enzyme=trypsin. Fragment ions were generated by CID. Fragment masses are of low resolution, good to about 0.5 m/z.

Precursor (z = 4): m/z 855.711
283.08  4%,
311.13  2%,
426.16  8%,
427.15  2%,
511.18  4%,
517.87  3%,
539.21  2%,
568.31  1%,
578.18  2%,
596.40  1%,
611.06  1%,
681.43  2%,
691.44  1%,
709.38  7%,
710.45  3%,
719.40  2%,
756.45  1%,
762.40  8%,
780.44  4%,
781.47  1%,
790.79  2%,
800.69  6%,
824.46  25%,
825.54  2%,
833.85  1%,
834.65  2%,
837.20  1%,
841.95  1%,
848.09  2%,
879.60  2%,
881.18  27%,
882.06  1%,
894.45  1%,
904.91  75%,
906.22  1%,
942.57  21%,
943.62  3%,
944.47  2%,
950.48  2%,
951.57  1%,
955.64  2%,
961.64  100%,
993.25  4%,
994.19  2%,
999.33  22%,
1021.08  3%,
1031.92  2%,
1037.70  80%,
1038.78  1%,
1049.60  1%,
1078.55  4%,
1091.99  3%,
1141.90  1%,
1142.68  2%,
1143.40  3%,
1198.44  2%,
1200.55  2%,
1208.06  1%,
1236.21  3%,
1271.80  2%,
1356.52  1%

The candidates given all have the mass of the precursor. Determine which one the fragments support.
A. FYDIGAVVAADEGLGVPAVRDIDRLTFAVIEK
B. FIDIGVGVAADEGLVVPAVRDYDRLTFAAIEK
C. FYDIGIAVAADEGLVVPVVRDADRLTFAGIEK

Option C: FYDIGIAVAADEGLVVPVVRDADRLTFAGIEK. Matched b and y ions stand at 11 for A, 4 for B and 32 for C.

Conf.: confident, 99%
Annotation: 283.08 [a2]; 426.16 [b3]; 427.15 [b3 13C]; 517.87 [y9²⁺]; 539.21 [b4]; 578.18 [b5-H2O]; 709.38 [b6]; 710.45 [b6 13C]; 780.44 [b7]; 781.47 [b7 13C]; 824.46 [y23³⁺]; 881.18 [y25³⁺]; 904.91 [y26³⁺]; 942.57 [y27³⁺]; 950.48 [b9]; 951.57 [b9 13C]; 961.64 [y28³⁺]; 999.33 [y29³⁺]; 1037.70 [y30³⁺]